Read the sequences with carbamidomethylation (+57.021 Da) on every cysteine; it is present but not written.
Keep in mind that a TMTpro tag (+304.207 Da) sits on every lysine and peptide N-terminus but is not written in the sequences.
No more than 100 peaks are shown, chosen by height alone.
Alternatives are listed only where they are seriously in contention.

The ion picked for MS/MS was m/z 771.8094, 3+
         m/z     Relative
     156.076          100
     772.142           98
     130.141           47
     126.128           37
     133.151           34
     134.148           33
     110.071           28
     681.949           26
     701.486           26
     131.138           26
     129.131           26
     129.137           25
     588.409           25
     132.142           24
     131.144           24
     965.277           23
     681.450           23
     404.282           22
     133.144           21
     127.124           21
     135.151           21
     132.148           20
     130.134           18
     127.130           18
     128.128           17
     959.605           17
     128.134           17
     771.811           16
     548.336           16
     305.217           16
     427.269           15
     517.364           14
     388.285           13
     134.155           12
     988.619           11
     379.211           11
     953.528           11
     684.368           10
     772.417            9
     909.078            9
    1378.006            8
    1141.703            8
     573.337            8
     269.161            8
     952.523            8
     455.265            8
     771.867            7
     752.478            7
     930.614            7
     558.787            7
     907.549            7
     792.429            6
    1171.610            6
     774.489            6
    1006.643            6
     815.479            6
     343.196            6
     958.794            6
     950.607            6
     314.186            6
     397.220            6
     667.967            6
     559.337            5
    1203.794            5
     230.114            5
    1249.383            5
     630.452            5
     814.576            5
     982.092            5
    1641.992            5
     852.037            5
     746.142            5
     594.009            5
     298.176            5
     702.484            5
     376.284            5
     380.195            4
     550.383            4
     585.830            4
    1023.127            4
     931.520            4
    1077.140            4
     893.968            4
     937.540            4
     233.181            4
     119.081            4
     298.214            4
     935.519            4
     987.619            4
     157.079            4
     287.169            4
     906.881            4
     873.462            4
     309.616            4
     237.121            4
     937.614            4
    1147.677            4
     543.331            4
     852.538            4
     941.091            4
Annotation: 156.076 = y1 +H; 269.161 = y2 +L; 397.220 = y3 +Q; 952.523 = y8; 404.282 = b1 +V; 517.364 = b2 +L; 588.409 = b3 +A; 701.486 = b4 +L; 814.576 = b5 +L; 681.450 = b7++ +DK; 852.037 = b10++ +PPF; 1023.127 = b13++ +LTQ; 379.211 = y3-H2O; 380.195 = y3-NH3; 950.607 = b12-NH3++; 376.284 = a1; 771.811 = prec+++; 298.214 = internal LAL; 343.196 = internal LTQ; 455.265 = internal PPFL; 684.368 = internal PPFLTQ; 110.071 = imm. H; 126.128 = reporter ion; 127.124 = reporter ion; 127.130 = reporter ion; 128.128 = reporter ion; 128.134 = reporter ion; 129.131 = reporter ion; 129.137 = reporter ion; 130.134 = reporter ion; 130.141 = reporter ion; 131.138 = reporter ion; 131.144 = reporter ion; 132.142 = reporter ion; 132.148 = reporter ion; 133.144 = reporter ion; 133.151 = reporter ion; 134.148 = reporter ion; 134.155 = reporter ion; 135.151 = reporter ion; 157.079 = y1 isotope; 681.949 = b7++ isotope; 702.484 = b4 isotope; 852.538 = b10++ isotope
Top candidate: VLALLDKPPFLTQLH - 99%
Modifications: only the fixed ones
Calculated monoisotopic mass: 2312.4117 Da
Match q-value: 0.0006
Taxon: Homo sapiens
Cleavage: one end was not made by the enzyme
Residues the ladder does not order: D6-K7, P8-F10, L11-T12

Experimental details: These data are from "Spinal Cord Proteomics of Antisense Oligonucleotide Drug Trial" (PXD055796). Sample: Homo sapiens. Experimental condition: run type: fraction series; material: spinal cord tissue; extract: high-pH reversed-phase peptide fraction; fraction: 56. The proteins underwent trypsin digestion. MS instrument: Orbitrap Astral | fragmentation: HCD.